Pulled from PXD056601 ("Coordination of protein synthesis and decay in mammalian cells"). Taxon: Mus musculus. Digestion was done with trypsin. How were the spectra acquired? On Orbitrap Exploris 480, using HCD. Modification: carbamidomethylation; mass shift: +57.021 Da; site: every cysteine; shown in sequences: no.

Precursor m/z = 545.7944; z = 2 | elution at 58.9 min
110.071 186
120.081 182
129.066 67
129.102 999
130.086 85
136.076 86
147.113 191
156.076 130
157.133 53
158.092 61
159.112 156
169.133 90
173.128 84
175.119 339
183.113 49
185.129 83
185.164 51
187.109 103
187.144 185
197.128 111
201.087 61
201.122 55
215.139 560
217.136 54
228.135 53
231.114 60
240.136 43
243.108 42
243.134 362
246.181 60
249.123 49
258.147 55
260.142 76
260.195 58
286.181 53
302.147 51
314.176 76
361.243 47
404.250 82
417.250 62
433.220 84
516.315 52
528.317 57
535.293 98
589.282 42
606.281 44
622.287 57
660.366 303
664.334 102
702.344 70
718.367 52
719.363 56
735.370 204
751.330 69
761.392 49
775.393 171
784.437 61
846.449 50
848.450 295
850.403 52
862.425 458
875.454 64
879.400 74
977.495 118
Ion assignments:
- 147.11: y1
- 404.25: y3
- 535.29: y4
- 664.33: y5
- 735.37: y6
- 848.45: y7
- 977.50: y8
- 243.13: b2
- 129.10: y1-H2O
- 130.09: y1-NH3
- 258.15: y2-H2O
- 215.14: a2
Best hit: LELAEMKEK (firm, 99%)
PTMs: none | Formula: C47H83N11O16S | Calculated monoisotopic mass: 1089.5740 Da | Matched intensity: 40% | Backbone bonds with an ion: 7 of 8 | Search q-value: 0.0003 | Protein match: c-Myc-binding protein (Mycbp, Q9EQS3) | Protein positions: 67-75 | Organism: Mus musculus | Residues the ladder does not order: K7-E8